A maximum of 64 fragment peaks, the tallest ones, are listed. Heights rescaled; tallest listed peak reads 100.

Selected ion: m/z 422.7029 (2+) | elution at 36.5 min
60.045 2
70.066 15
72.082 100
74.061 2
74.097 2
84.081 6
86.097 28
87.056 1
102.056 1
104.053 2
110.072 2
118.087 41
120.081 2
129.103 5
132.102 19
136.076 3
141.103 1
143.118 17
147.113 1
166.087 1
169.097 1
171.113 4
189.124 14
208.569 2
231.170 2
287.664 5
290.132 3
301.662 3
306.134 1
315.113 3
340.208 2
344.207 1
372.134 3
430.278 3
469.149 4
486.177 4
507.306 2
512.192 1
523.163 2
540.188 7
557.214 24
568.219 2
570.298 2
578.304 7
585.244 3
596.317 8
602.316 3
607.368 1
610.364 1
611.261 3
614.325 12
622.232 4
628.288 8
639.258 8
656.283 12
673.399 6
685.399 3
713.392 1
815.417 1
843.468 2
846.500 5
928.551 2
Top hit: APCNGNVAV
Confidence in the match: very high
Competing matches: none
Modifications: none
Chemical formula: C34H57N11O12S
Calculated mass: 843.3909 Da
Error: +0.4 ppm
Matched intensity: 57%
Protein match: Keratin, type II cuticular Hb1 (KRT81, Q14533)
Taxon: Homo sapiens
Precursor neutral mass: 843.391 Da
Peak annotations: [(118.087, "y1"), (189.124, "y2"), (169.097, "b2"), (557.214, "b6"), (656.283, "b7"), (171.113, "y2-H2O"), (540.188, "b6-NH3"), (639.258, "b7-NH3"), (141.103, "a2"), (628.288, "a7"), (315.113, "int PCN"), (372.134, "int PCNG"), (486.177, "int PCNGN"), (585.244, "int PCNGNV"), (70.066, "Imm-P"), (72.082, "Imm-V"), (87.056, "Imm-N")]

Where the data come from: Organism(s): Homo sapiens. Sample details: material: lung tumor tissue; clinical group: non-small cell lung carcinoma; extract: MHC class I immunoprecipitation (W6/32), eluted peptides. Data were acquired on peptides that had not been treated with a protease. Instrument: orbitrap.